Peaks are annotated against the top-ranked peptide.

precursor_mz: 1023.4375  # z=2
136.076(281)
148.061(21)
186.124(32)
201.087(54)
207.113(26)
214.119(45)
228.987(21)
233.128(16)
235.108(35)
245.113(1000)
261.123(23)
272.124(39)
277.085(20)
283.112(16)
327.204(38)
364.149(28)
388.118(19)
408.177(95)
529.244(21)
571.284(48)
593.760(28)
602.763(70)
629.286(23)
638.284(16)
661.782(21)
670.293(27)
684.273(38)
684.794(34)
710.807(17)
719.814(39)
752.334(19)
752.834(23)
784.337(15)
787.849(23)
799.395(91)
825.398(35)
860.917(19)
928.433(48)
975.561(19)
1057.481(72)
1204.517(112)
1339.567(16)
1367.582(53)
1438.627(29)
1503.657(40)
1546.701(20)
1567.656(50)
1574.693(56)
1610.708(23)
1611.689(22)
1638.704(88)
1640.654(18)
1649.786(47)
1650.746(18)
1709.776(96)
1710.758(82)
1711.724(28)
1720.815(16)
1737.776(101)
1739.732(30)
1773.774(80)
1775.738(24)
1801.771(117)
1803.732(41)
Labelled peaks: y1 +E (148.061), y2 +P (245.113), y3 +Y (408.177), b5 (571.284), b7 +LD (799.395), b8 +E (928.433), b9 +E (1057.481), b9²⁺ (529.244), b10 +M[+15.9949] (1204.517), b10²⁺ (602.763), b11 +Y (1367.582), b12 +A (1438.627), b12²⁺ (719.814), b13 +E (1567.656), b13²⁺ (784.337), b14 +A (1638.704), b15 +Y (1801.771), b10-H2O²⁺ (593.760), b12-H2O²⁺ (710.807), b13-CH4SO (1503.657), b14-CH4SO (1574.693), a14 (1610.708), a15 (1773.774), int. AE (201.087), int. YA-CO (207.113), int. YP-CO (233.128), int. YA (235.108), int. YP (261.123), int. AEA (272.124), int. EM[+15.9949] (277.085), int. YAE (364.149), imm(Y) (136.076)
Ranking:
* GIREDLDEEM[+15.9949]YAEAYPE, probability 99%
Mods: oxidation on M10
Calculated monoisotopic mass: 2044.8572 Da
Mass error: +1.6 ppm
Explained intensity: 73%
Bonds covered: 11 of 16
Stretches of unproven order: G1-D5, L6-D7

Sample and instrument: Conditions of this sample: organism: Metallosphaera javensis; material: whole cells; treatment: none (host monoculture). Proteolysis: trypsin. Peptides were fragmented with HCD and the spectra were recorded on Orbitrap Exploris 480.